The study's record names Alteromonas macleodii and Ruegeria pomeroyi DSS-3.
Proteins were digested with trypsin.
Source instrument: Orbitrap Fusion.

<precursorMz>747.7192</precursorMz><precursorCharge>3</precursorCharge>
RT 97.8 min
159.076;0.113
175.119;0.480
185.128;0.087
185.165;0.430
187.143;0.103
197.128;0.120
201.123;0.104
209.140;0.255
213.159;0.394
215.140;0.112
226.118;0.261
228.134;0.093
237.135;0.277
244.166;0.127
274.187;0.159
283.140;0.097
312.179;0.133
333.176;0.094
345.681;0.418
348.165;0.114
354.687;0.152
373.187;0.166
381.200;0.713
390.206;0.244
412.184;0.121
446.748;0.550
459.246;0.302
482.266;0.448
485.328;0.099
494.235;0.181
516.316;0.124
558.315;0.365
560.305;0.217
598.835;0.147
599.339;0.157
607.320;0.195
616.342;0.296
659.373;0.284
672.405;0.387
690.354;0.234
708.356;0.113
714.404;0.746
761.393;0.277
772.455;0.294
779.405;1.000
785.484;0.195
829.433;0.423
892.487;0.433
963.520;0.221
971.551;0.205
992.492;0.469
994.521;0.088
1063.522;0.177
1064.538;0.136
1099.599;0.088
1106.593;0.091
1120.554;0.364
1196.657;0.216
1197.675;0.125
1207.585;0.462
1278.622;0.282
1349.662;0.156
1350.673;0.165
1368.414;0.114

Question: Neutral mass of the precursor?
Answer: 2240.136 Da, i.e. (m/z − 1.00728) × 3.

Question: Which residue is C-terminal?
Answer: R, that is, arginine.

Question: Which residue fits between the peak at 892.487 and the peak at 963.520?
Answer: Gap: 71.033 | Match: alanine (A) | Residue mass: 71.037

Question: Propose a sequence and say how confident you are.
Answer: HVEQITALAASGAYDGVVFHR (99%)

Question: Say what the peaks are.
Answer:
159.076,internal AS
175.119,y1
185.128,internal AL
187.143,internal IT-28
197.128,internal IT-18
209.140,a2
215.140,internal IT
237.135,b2
312.179,y2
345.681,b6-18^2
348.165,b3-18
354.687,b6^2
381.200,b7-18^2
390.206,b7^2
446.748,b8^2
459.246,y3
482.266,b9^2
494.235,b4
558.315,y4
607.320,b5
690.354,b6-18
714.404,y6
761.393,b7-18
779.405,b7
829.433,y7
892.487,b8
963.520,b9
992.492,y8
1063.522,y9
1120.554,y10
1207.585,y11
1278.622,y12
1349.662,y13
1350.673,y13+i
Probable co-eluting peptide: VTDPETGETLPQGEIGVIEVR, 3+, precursor 747.05. Ions: b2 201.123, y2 274.187, y4 516.316, y6 672.405, y7 785.484, y9 971.551, y11 1196.657